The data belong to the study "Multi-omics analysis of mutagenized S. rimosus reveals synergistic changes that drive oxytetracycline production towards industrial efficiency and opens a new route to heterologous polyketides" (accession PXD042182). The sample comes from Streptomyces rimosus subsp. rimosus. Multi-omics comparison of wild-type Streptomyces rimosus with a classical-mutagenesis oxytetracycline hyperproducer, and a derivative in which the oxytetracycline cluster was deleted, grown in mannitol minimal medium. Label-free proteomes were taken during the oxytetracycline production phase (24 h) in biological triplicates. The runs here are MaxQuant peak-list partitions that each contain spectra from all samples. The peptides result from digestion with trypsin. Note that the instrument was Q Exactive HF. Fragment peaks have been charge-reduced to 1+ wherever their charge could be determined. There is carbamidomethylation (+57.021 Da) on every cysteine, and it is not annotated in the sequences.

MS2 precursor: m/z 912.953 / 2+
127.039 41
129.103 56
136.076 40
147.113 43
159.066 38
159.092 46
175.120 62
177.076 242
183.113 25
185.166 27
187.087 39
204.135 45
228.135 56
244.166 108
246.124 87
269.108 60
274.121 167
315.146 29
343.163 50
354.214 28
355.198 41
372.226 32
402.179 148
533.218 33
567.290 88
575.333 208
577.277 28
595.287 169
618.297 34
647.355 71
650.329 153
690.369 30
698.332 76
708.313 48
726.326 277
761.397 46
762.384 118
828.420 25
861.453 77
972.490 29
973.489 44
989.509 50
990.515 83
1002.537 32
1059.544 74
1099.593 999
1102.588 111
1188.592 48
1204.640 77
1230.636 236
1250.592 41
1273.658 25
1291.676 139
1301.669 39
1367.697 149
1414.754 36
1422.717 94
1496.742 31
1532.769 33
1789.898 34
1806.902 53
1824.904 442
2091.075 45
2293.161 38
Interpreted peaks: imm(W) at 159.092, y1 at 175.120, b3 at 228.135, int. HM at 269.108, y3-NH3 at 372.226, a6 at 567.290, y4 at 575.333, b6-H2O at 577.277, b6 at 595.287, a7 at 698.332, b7-H2O at 708.313, b7 at 726.326, y6 at 761.397, y8 at 1002.537, y9 at 1099.593, y10 at 1230.636, b12 at 1250.592, y11 at 1367.697, y12 at 1496.742, p at 1824.904
Proposed sequence: GLGTEHMPQIADWITR
Confidence: 99%
Competing matches: none in contention
Modified residues: none
Monoisotopic mass: 1823.8989 Da
Cleavages seen: 9 of 15
Order not shown by the fragments: G1-G3, Q9-I10, A11-D12, W13-T15